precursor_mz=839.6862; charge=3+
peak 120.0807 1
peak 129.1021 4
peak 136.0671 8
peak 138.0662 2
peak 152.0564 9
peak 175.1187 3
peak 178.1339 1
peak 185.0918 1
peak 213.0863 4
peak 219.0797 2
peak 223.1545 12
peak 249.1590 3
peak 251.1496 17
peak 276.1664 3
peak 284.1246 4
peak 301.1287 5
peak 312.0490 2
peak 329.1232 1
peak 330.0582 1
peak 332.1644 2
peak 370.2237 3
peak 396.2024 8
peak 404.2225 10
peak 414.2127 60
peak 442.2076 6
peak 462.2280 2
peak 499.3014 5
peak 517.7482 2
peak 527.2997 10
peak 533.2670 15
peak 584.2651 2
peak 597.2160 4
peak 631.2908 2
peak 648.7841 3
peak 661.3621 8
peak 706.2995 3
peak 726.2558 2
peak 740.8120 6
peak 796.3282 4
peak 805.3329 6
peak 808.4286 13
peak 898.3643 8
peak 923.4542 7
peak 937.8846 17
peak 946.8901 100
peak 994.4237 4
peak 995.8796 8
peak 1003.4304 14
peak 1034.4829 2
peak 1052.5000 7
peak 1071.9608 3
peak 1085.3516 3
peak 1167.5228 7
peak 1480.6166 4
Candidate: IYHLPDAES(ph)DEDEDFKEQTR, probability 0.99
Modified residues: phosphorylation on S9
Calculated monoisotopic mass: 2516.0381 Da
Mass error: -0.5 ppm
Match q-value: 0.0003
Protein match: Septin-2 (SEPTIN2, Q15019)
Residues: 210-229
Residues the ladder does not order: I1-H3, P5-S9
Peak labels: 175.1187 (y1), 276.1664 (y2), 404.2225 (y3), 533.2670 (y4), 661.3621 (y5), 808.4286 (y6), 923.4542 (y7), 462.2280 (y7++), 1052.5000 (y8), 1167.5228 (y9), 584.2651 (y9++), 648.7841 (y10++), 706.2995 (y11++), 995.8796 (y16++), 414.2127 (b3), 527.2997 (b4), 1034.4829 (y8-H2O), 517.7482 (y8-H2O++), 1480.6166 (y12-H3PO4), 740.8120 (y12-H3PO4++), 805.3329 (y13-H3PO4++), 898.3643 (y15-H3PO4++), 946.8901 (y16-H3PO4++), 1003.4304 (y17-H3PO4++), 1071.9608 (y18-H3PO4++), 396.2024 (b3-H2O), 249.1590 (a2), 499.3014 (a4), 185.0918 (int(PD-CO)), 213.0863 (int(PD)), 223.1545 (int(HL-CO)), 251.1496 (int(HL)), 284.1246 (int(PDA)), 301.1287 (int(YH)), 120.0807 (F immonium)

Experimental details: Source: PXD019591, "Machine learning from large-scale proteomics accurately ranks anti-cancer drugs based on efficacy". The sample was prepared from Homo sapiens. Sample conditions: material: cancer cell line. Cleavage enzyme: trypsin. Instrument | Q Exactive Plus.